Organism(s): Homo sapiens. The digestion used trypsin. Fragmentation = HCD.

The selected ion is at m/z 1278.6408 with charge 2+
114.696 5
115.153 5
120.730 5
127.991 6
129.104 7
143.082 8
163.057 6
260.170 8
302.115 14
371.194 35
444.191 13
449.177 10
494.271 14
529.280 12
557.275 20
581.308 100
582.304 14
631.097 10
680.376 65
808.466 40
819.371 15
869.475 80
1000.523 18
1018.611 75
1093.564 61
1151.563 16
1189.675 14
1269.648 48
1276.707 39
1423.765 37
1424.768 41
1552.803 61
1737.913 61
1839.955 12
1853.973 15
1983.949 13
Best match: AAIDWFDGKEFSGNPIKVSFATR
Estimated probability: 99%
Alternative assignments: -
Modified residues: none; Monoisotopic mass: 2555.2809 Da; Backbone bonds with an ion: 13 of 22; Source protein: RNA-binding protein FUS (FUS, P35637); Species: Homo sapiens; Order not shown by the fragments: I3-D4, F6-D7, G8-K9, G13-N14, P15-I16, F20-R23
Peak assignments:
143.082  b2
302.115  int DW
371.194  b4
494.271  y4
529.280  a5
557.275  b5
581.308  y5
680.376  y6
808.466  y7
819.371  b7
869.475  y16++
1000.523  y18++
1018.611  y9
1093.564  y19++
1189.675  y11
1269.648  prec-H2O++
1276.707  y12
1423.765  y13
1424.768  y13 isotope
1552.803  y14
1737.913  y16